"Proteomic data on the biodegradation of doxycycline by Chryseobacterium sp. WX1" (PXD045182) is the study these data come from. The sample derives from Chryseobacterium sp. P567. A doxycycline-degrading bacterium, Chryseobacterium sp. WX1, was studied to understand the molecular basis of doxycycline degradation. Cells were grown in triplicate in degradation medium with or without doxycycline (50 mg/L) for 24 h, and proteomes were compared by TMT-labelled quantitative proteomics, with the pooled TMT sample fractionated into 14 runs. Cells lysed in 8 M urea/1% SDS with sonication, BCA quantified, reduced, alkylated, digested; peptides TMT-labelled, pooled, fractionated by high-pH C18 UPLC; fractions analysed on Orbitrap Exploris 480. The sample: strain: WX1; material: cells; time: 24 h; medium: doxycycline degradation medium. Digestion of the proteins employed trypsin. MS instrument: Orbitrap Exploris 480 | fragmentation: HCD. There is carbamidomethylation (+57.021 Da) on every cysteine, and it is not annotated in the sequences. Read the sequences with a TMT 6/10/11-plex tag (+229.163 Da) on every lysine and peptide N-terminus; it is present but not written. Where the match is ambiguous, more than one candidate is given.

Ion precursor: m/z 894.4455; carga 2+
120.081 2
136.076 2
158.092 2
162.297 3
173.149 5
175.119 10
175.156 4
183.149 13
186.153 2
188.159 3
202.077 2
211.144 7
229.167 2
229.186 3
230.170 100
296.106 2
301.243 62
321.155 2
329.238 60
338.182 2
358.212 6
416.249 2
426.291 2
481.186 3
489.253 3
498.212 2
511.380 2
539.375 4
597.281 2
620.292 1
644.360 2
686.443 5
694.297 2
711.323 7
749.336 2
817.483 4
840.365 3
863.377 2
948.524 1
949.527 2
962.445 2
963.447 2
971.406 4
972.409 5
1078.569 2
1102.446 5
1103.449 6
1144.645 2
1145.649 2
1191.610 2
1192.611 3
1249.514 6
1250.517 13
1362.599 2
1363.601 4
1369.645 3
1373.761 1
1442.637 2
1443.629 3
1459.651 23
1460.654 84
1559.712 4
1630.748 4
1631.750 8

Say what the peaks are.
immonium F at 120.081 | immonium Y at 136.076 | y1-NH3 at 158.092 | y1 at 175.119 | int. PI-CO at 183.149 | int. PI at 211.144 | whole tag at 230.170 | a1 at 301.243 | y2-NH3 at 321.155 | b1 at 329.238 | y2 at 338.182 | int. PIF at 358.212 | b2 at 426.291 | y3-NH3 at 481.186 | int. PIFM at 489.253 | y3 at 498.212 | a3 at 511.380 | b3 at 539.375 | y4 at 597.281 | int. PIFMM at 620.292 | b4 at 686.443 | y5-NH3 at 694.297 | y5 at 711.323 | int. PIFMME at 749.336 | b5 at 817.483 | y6 at 840.365 | b6 at 948.524 | b6 isotope at 949.527 | y7 at 971.406 | y7 isotope at 972.409 | y8 at 1102.446 | y8 isotope at 1103.449 | b8 at 1191.610 | y9 at 1249.514 | y10 at 1362.599 | y11-NH3 at 1442.637 | y11-NH3 isotope at 1443.629 | y11 at 1459.651

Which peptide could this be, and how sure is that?
1) VPIFMMENVCYR 99%

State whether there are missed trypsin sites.
Missed cleavages: none.

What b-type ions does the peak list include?
b1, b2, b3, b4, b5, b6 and b8.